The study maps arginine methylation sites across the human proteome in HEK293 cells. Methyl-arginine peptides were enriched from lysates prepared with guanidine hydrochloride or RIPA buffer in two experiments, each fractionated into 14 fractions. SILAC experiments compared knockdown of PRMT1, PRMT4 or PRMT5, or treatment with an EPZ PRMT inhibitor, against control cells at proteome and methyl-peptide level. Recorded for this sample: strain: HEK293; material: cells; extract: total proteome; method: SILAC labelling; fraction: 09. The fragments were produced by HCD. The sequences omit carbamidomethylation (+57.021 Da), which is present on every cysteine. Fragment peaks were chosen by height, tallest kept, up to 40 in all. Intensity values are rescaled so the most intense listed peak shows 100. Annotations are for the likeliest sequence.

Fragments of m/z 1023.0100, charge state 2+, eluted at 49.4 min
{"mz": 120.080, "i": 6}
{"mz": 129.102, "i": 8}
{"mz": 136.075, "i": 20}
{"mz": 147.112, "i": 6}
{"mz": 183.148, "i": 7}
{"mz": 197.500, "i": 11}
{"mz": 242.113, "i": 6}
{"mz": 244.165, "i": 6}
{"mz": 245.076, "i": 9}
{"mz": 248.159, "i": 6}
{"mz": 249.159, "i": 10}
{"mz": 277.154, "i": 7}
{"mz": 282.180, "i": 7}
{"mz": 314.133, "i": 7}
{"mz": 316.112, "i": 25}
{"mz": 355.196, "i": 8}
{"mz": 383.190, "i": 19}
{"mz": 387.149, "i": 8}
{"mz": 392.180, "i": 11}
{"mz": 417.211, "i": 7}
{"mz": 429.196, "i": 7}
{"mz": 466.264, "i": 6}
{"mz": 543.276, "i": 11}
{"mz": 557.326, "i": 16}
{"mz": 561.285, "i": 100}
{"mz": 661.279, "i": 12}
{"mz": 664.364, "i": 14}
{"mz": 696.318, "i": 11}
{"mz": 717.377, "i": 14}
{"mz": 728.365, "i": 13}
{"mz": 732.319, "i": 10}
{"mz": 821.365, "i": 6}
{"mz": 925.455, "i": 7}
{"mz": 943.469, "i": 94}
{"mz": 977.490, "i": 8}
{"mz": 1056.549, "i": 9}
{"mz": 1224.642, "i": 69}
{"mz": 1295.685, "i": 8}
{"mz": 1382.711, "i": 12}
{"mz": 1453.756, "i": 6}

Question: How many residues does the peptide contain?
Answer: Residues: 20.

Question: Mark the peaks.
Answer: 147.112 y1 | 248.159 y2 | 561.285 y5 | 717.377 y7 | 943.469 y9 | 1056.549 y10 | 1224.642 y12 | 1295.685 y13 | 1382.711 y14 | 1453.756 y15 | 277.154 b2 | 392.180 b3 | 821.365 b8 | 129.102 y1-H2O | 543.276 y5-H2O | 925.455 y9-H2O | 732.319 b7-H2O | 249.159 a2 | 245.076 int. DE | 282.180 int. PAI | 314.133 int. PTD | 316.112 int. DEA | 355.196 int. GVPT | 383.190 int. PEGV | 387.149 int. DEAA | 429.196 int. LDEA | 136.075 Imm-Y

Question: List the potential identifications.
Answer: YLDEAASAPAIPEGVPTDTK
Est. probability: 0.90

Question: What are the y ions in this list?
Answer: y1, y2, y5, y7, y9, y10, y12, y13, y14 and y15.

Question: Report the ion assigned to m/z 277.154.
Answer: The ion b2 accounts for m/z 277.154: the first 2 residues (YL), charge 1+.